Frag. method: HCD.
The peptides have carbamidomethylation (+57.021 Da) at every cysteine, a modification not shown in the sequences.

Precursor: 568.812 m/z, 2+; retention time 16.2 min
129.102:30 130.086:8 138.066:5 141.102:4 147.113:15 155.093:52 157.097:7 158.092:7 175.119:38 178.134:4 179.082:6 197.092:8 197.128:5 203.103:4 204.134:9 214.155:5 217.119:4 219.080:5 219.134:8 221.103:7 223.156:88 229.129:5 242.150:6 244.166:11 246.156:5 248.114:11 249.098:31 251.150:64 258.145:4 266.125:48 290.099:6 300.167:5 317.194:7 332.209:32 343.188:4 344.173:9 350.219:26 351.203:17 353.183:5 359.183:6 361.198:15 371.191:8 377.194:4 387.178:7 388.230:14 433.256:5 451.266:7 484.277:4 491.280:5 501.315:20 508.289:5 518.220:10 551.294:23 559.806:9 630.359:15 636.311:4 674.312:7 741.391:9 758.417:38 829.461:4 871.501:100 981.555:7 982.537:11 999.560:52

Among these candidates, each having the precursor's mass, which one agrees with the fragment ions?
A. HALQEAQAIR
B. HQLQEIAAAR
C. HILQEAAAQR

Best fit: B
Matched b and y ions: 2 for A, 11 for B and 3 for C.

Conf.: 0.99
Peaks accounted for: 158.092 y1-NH3, 175.119 y1, 214.155 int(QL-CO), 229.129 y2-NH3, 242.150 int(QL), 246.156 y2, 248.114 b2-H2O, 249.098 b2-NH3, 266.125 b2, 300.167 y3-NH3, 317.194 y3, 353.183 int(LQE-H2O), 361.198 b3-H2O, 371.191 int(LQE), 388.230 y4, 484.277 int(LQEI), 491.280 y9-H2O 2+, 501.315 y5, 559.806 prec-H2O 2+, 630.359 y6, 636.311 b5, 741.391 y7-NH3, 758.417 y7, 871.501 y8, 981.555 y9-H2O, 982.537 y9-NH3, 999.560 y9